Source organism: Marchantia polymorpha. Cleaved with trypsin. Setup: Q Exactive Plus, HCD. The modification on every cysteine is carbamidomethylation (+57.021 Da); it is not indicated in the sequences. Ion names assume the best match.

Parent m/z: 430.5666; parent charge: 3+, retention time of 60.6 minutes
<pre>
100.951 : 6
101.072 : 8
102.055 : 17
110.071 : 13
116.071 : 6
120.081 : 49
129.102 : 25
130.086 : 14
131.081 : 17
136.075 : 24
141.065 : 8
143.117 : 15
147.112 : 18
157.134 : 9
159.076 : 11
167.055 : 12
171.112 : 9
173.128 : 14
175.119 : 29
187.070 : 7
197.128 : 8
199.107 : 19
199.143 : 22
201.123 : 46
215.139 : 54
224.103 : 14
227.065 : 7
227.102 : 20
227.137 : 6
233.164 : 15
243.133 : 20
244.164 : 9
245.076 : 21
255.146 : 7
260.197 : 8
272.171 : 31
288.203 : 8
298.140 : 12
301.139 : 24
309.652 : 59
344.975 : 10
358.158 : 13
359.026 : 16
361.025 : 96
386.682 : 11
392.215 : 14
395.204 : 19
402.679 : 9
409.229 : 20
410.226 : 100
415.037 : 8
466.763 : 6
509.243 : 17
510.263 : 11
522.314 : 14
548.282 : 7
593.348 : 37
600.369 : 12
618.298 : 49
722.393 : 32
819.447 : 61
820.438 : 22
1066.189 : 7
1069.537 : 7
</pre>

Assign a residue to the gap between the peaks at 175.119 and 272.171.
Peak-to-peak difference 97.052; matches proline (P), residue mass 97.053.

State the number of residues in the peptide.
11 amino acid residues.

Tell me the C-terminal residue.
R = arginine.

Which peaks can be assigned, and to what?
{"y1 +R": 175.119, "y2 +P": 272.171, "y3 +H": 409.229, "y4 +L": 522.314, "y5 +A": 593.348, "y6 +E": 722.393, "y7 +P": 819.447, "y7 2+": 410.226, "y8 2+ +L": 466.763, "b2 +LE": 243.133, "b3 +D": 358.158, "y2-NH3": 255.146, "a2": 215.139, "int. PEA": 298.140, "int. PEALH": 548.282, "imm. E": 102.055, "imm. H": 110.071}

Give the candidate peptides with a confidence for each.
LEDLPEALHPR
Match probability: 0.99
Not ruled out: -

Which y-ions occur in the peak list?
y1, y2, y3, y4, y5, y6, y7 and y8.